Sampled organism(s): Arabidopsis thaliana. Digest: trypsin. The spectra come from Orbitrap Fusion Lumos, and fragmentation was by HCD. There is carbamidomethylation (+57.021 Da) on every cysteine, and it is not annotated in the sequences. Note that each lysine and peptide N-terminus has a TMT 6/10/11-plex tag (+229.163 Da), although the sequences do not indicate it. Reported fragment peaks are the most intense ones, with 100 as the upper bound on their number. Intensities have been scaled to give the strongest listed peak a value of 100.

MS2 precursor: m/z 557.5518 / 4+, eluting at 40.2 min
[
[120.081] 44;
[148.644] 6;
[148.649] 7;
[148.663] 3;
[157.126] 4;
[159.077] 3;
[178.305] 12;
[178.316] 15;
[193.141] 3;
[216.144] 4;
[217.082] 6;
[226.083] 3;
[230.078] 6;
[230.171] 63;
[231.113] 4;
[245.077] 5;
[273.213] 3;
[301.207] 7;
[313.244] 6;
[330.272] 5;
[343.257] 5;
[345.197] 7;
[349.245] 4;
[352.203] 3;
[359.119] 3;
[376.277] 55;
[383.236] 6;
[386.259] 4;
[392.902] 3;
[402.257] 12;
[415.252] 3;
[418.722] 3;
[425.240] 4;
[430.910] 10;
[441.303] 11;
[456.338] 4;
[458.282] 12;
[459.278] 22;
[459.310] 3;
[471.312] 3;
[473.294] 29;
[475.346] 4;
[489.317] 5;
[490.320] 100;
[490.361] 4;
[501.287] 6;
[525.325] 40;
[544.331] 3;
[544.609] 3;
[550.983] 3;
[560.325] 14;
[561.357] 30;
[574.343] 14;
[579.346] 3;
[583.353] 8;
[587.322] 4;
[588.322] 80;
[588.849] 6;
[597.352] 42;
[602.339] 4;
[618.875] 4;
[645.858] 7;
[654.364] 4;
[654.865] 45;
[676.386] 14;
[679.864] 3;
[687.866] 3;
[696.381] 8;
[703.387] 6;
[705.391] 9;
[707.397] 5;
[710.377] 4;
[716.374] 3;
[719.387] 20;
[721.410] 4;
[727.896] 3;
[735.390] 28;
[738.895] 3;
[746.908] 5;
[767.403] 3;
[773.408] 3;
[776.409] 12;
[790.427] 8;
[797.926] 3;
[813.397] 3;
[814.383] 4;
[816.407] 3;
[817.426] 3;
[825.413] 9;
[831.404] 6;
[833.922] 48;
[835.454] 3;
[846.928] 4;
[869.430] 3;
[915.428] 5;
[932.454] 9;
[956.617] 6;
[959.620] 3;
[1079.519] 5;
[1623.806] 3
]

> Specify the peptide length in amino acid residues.
The peptide has 14 residues.

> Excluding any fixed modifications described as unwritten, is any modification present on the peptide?
No.

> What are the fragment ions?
[(376.28, "y1 +K"), (490.32, "y2 +N"), (561.36, "y3 +A"), (676.39, "y4 +D"), (790.43, "y5 +N"), (696.38, "y8^2 +KDE"), (746.91, "y9^2 +T"), (301.21, "b1 +A"), (402.26, "b2 +T"), (459.28, "b3 +G"), (588.32, "b4 +E"), (735.39, "b5 +F"), (597.35, "b7^2 +TK"), (654.87, "b8^2 +D"), (719.39, "b9^2 +E"), (776.41, "b10^2 +N"), (833.92, "b11^2 +D"), (473.29, "y2-17"), (544.33, "y3-17"), (773.41, "y5-17"), (687.87, "y8-17^2"), (645.86, "b8-18^2"), (710.38, "b9-18^2"), (767.40, "b10-18^2"), (825.41, "b11-17^2"), (273.21, "a1"), (560.33, "a4"), (707.40, "a5"), (159.08, "internal TG"), (217.08, "internal DE-28"), (230.08, "internal ND"), (245.08, "internal DE"), (359.12, "internal DEN"), (574.34, "internal TKD"), (602.34, "internal KDE"), (703.39, "internal TKDE"), (721.41, "internal FTKD"), (120.08, "imm(F)"), (230.17, "tag ion")]

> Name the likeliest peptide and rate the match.
ATGEFTKDENDANK (secure, 99%)